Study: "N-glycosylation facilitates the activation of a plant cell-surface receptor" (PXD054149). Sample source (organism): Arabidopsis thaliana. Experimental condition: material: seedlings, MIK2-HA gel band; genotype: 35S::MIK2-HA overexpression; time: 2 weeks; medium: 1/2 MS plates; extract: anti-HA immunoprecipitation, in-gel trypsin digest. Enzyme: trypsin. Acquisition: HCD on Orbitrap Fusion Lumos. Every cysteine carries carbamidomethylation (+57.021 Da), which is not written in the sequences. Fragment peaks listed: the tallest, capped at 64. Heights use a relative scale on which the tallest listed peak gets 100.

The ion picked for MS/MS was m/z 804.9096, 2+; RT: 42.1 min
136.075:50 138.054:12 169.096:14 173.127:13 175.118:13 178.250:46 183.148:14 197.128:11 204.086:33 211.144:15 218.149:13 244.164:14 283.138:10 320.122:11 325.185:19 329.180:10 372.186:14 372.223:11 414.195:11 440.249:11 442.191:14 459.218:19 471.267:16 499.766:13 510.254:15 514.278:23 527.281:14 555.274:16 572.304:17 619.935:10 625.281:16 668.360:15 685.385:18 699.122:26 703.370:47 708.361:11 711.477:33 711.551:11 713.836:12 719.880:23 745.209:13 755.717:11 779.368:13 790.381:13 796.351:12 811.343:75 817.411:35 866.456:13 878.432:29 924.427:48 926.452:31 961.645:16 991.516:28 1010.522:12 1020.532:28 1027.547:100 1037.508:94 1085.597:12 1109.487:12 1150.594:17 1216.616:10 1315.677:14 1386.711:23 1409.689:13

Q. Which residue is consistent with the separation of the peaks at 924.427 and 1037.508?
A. The spacing of 113.081 matches leucine or isoleucine (L/I), whose residue mass is 113.084.

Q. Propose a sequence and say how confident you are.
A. ISSGNILLGEDYEAK - 0.99

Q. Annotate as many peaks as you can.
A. imm(Y) 136.075, a2 173.127, y2 218.149, y3-H2O 329.180, int(SGNI) 372.186, b5-NH3 442.191, b5 459.218, y4 510.254, b6-NH3 555.274, b6 572.304, y5 625.281, b7-NH3 668.360, b7 685.385, y7 811.343, y8 924.427, y9 1037.508, y10 1150.594

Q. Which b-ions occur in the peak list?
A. b5, b6 and b7.

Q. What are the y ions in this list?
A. y2, y4, y5, y7, y8, y9 and y10.